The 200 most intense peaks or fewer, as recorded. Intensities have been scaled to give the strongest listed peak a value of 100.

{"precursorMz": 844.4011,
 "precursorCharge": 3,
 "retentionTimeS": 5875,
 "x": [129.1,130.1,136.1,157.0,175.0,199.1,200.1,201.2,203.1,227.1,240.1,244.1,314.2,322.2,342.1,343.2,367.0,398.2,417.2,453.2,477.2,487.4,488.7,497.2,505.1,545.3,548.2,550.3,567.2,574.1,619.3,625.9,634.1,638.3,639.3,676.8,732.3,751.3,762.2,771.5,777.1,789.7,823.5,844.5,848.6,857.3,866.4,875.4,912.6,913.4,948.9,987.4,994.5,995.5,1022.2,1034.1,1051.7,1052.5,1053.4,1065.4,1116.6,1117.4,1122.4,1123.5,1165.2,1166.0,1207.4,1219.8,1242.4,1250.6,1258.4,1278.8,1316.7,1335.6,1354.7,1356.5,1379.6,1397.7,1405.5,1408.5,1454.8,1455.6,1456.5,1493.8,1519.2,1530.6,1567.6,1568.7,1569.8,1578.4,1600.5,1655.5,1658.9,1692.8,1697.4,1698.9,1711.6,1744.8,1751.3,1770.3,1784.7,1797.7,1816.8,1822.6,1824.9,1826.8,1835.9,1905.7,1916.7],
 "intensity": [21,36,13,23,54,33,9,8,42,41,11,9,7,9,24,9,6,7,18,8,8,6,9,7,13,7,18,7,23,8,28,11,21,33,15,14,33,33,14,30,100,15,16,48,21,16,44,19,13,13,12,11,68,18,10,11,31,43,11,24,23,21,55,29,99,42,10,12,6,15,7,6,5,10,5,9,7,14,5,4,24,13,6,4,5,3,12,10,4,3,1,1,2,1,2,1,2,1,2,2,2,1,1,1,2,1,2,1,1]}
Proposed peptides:
1) TTPEDYEKLGFQGAQDLANMFR | 99%
Calculated monoisotopic mass: 2530.1798 Da
From protein: NmrA-like family domain-containing protein 1 (Nmral1, Q8K2T1)
Stretches of unproven order: D5-Y6, A14-Q15
Annotation: y1 at 175.0 | y2 at 322.2 | y3 at 453.2 | y3++ at 227.1 | y4 at 567.2 | y5 at 638.3 | y6 at 751.3 | y7 at 866.4 | y9 at 1065.4 | y10 at 1122.4 | y11 at 1250.6 | y11++ at 625.9 | y12 at 1397.7 | y13 at 1454.8 | y14 at 1567.6 | y15++ at 848.6 | y16 at 1824.9 | y16++ at 913.4 | y18++ at 1051.7 | y19++ at 1116.6 | y20++ at 1165.2 | y20+++ at 777.1 | b2 at 203.1 | y1-H2O at 157.0 | y4-NH3 at 550.3 | y12-H2O at 1379.6 | b10-NH3 at 1117.4 | y8 or y17++ at 994.5 | imm(Y) at 136.1 | y5 iso1 at 639.3 | y10 iso1 at 1123.5 | y13 iso1 at 1455.6 | y14 iso1 at 1568.7

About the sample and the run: Proteins were cut into peptides with trypsin. MS instrument: Orbitrap Fusion | fragmentation: HCD. Expect fragment mass errors of up to 0.5 m/z.